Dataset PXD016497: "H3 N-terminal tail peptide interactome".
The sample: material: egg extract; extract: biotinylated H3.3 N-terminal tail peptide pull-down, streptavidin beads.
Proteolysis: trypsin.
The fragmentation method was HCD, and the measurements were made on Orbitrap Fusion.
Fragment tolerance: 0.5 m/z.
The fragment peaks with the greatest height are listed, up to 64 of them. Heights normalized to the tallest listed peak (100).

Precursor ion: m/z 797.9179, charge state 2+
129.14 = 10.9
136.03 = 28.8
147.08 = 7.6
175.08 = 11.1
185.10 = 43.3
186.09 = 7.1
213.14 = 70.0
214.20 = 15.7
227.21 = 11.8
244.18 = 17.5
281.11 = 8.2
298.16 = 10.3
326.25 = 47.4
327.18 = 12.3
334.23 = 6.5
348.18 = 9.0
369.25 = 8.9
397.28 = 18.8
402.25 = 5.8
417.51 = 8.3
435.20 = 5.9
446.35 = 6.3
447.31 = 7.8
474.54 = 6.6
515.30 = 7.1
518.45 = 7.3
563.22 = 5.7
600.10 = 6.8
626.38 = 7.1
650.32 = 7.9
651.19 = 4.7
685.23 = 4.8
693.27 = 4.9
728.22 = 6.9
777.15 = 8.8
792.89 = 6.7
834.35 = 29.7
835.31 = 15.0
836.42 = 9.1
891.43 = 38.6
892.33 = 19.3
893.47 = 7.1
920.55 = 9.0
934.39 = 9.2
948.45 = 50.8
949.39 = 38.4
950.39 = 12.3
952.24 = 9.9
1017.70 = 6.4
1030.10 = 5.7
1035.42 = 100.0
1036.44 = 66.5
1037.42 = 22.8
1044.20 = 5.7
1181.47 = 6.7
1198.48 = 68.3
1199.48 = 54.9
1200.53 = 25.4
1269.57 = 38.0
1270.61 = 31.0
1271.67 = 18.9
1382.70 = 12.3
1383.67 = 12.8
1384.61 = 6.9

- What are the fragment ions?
  y1 +R = 175.08, y5 = 563.22, y6 +S = 650.32, y8 +PS = 834.35, y9 +G = 891.43, y9++ = 446.35, y10 +G = 948.45, y11 +S = 1035.42, y11++ = 518.45, y12 +Y = 1198.48, y13 +A = 1269.57, y14 +L = 1382.70, b2 +VL = 213.14, b3 +L = 326.25, b4 +A = 397.28, y12-NH3 = 1181.47, y13-H2O++ = 626.38, a2 = 185.10, a3 = 298.16, a4 = 369.25, Imm-Y = 136.03, y8 13C = 835.31, y9 13C = 892.33, y10 13C = 949.39, y11 13C = 1036.44, y12 13C = 1199.48, y13 13C = 1270.61, y14 13C = 1383.67

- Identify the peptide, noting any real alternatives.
  VLLAYSGGPSSSAMVR
Match confidence: very strong, 99%
Lower-ranked matches: none in contention

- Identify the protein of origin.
  Cytoplasmic tRNA 2-thiolation protein 2-A (ctu2-a, Q08B12), residues 72 to 87; it is shared, with other genes numbering 2.

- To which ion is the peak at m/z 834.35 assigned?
  The peak at m/z 834.35 is y8: the last 8 residues (PSSSAMVR), charge 1+.